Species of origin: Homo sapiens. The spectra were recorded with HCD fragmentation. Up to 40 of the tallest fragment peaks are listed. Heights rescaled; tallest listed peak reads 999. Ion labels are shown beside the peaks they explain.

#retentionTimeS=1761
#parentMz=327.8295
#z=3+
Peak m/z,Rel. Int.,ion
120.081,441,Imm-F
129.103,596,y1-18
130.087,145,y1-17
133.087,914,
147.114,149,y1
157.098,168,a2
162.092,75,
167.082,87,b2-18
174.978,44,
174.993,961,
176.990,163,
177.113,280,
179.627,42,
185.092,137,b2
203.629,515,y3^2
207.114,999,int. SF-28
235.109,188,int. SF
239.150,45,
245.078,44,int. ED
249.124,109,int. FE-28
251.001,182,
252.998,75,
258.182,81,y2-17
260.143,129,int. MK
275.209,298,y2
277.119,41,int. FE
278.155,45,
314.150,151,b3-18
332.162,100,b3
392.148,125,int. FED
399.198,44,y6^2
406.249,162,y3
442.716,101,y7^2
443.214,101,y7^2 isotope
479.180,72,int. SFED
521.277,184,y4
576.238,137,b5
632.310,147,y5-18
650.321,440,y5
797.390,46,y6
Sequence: PSFEDMKK [99%]
Monoisotopic mass: 980.4637 Da
Precursor mass error: +3.0 ppm
Matched intensity: 68%
Observed mass: 980.467 Da
Residues whose order the peaks leave open: none